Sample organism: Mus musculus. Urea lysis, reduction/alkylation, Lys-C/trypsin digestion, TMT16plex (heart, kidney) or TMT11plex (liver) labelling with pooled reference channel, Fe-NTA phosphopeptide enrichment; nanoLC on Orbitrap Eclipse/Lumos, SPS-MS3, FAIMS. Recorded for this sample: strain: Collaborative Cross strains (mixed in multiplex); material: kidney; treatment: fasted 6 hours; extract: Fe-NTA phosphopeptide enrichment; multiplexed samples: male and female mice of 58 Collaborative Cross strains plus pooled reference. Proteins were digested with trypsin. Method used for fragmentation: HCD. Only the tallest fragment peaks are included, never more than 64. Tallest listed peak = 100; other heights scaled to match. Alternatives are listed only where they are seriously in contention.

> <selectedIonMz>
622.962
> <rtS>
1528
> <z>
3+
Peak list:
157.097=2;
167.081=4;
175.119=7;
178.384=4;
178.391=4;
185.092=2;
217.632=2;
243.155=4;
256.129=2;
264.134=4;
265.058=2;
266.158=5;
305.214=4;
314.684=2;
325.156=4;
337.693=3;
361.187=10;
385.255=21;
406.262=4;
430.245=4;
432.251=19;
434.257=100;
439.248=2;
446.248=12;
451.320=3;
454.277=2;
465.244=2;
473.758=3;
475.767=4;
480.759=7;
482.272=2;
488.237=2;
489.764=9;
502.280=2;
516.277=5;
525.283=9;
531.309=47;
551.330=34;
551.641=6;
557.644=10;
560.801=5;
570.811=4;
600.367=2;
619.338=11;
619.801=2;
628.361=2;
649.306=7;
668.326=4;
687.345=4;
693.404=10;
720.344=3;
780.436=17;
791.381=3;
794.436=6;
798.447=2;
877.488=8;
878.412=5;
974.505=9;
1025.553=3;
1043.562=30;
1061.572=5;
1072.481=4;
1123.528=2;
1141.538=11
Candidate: [TMTpro]-EPPPS[Phospho]PSAAPS[Phospho]PLR (confidence 99%)
PTMs: a TMTpro tag on the N-terminus, phosphorylation on S5 and phosphorylation on S11 | Backbone bonds with an ion: 10 of 13 | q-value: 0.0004
Matched peaks: 157.10 (int PS-CO), 167.08 (int PS-H2O), 175.12 (y1), 185.09 (int PS), 256.13 (int PSA), 265.06 (int PS[Phospho]), 305.21 (whole tag), 325.16 (y5²⁺), 385.26 (y3), 406.26 (a1), 434.26 (b1), 439.25 (y9-H3PO4²⁺), 454.28 (y4-H3PO4), 488.24 (y9²⁺), 531.31 (b2), 551.33 (y5-H3PO4), 600.37 (a3), 619.80 (y12-H3PO4²⁺), 628.36 (b3), 649.31 (y5), 668.33 (y13-H3PO4²⁺), 693.40 (y7-H3PO4), 720.34 (y6), 780.44 (y8-H3PO4), 791.38 (y7), 794.44 (b5-H3PO4), 877.49 (y9-H3PO4), 878.41 (y8), 1141.54 (y11-H3PO4)